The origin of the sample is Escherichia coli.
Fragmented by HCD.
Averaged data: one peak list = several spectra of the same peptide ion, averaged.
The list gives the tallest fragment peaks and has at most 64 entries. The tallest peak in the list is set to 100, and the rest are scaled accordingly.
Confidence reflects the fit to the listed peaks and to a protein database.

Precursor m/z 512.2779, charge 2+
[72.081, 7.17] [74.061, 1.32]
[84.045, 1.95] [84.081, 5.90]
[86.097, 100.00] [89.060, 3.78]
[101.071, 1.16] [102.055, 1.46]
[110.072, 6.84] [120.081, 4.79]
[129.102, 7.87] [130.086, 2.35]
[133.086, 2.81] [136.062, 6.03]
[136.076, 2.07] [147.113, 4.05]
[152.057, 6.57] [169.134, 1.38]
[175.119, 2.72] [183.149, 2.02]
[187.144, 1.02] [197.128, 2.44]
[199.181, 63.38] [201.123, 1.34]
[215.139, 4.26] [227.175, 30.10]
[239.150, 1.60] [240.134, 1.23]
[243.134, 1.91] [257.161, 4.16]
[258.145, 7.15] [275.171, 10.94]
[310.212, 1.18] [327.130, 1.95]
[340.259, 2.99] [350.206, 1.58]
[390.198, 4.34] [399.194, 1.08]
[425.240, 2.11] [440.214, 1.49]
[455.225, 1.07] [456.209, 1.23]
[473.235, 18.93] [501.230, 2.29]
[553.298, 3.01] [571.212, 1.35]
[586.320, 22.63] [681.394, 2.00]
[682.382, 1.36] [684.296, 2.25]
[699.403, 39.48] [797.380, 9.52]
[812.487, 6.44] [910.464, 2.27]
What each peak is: 147.113 is y1, 275.171 is y2, 390.198 is y3, 571.212 is y4, 684.296 is y5, 797.380 is y6, 399.194 is y6++, 910.464 is y7, 227.175 is b2, 340.259 is b3, 129.102 is y1-H2O, 130.086 is y1-NH3, 257.161 is y2-H2O, 258.145 is y2-NH3, 473.235 is y4-H3PO4, 586.320 is y5-H3PO4, 699.403 is y6-H3PO4, 350.206 is y6-H3PO4++, 812.487 is y7-H3PO4, 199.181 is a2, 84.045 is Imm-Q-NH3, 84.081 is Imm-K-NH3, 86.097 is Imm-L/I, 101.071 is Imm-Q
Proposed peptides:
1. LLLLT[Phospho]DQK [0.99]
Monoisotopic mass: 1022.5413 Da
Bonds covered: 7 of 7